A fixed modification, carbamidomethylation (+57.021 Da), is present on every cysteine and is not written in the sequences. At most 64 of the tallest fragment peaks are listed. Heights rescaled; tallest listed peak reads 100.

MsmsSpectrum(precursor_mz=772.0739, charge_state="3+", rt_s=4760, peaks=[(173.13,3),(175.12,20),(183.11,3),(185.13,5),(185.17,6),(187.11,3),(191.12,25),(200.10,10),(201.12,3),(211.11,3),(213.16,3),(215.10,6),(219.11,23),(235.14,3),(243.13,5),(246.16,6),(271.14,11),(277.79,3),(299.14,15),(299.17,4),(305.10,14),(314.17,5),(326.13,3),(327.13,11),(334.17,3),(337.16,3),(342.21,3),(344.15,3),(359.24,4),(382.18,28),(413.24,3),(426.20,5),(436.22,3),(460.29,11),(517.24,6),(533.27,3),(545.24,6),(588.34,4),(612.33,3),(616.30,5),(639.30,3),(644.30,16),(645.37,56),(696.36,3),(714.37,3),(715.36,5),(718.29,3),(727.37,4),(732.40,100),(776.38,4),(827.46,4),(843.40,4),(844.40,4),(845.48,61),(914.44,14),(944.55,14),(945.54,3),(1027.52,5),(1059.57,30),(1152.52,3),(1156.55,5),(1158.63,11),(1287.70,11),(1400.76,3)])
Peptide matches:
1) AFYYVAQALEVDVLSGQTLAR [0.99]
Modifications: none
Elemental formula: C106H164N26O32
Theoretical neutral mass: 2313.2005 Da
Mass error: -0.3 ppm
Intensity explained: 88%
Measured neutral mass: 2313.200 Da
Residues whose order the peaks leave open: A1-F2
Peaks accounted for:
m/z 173.13: int. LS-CO
m/z 175.12: y1
m/z 185.13: int. AL
m/z 185.17: int. VL-CO
m/z 187.11: int. VD-CO
m/z 191.12: a2
m/z 200.10: int. AQ
m/z 201.12: int. LS
m/z 213.16: int. VL
m/z 215.10: int. VD
m/z 219.11: b2
m/z 243.13: int. LE
m/z 246.16: y2
m/z 271.14: int. AQA
m/z 299.14: int. YY-CO
m/z 299.17: int. VAQ
m/z 314.17: int. ALE
m/z 326.13: int. EVD-H2O
m/z 327.13: int. YY
m/z 334.17: int. YVA
m/z 342.21: y3-NH3
m/z 344.15: int. EVD
m/z 359.24: y3
m/z 382.18: b3
m/z 426.20: int. YYV
m/z 460.29: y4
m/z 517.24: a4
m/z 545.24: b4
m/z 588.34: y5
m/z 644.30: b5
m/z 645.37: y6
m/z 715.36: b6
m/z 732.40: y7
m/z 827.46: y8-H2O
m/z 843.40: b7
m/z 845.48: y8
m/z 914.44: b8
m/z 944.55: y9
m/z 1027.52: b9
m/z 1059.57: y10
m/z 1156.55: b10
m/z 1158.63: y11
m/z 1287.70: y12
m/z 1400.76: y13

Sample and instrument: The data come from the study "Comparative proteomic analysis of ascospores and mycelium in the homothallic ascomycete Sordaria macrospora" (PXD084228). The sample material stems from Sordaria macrospora. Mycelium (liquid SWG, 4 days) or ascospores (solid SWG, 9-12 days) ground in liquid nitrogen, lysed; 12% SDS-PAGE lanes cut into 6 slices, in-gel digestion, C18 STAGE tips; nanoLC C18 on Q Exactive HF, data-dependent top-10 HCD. Recorded for this sample: genotype: wild type; medium: SWG medium. The peptides result from digestion with trypsin. Note that the data were acquired on Q Exactive HF with HCD fragmentation.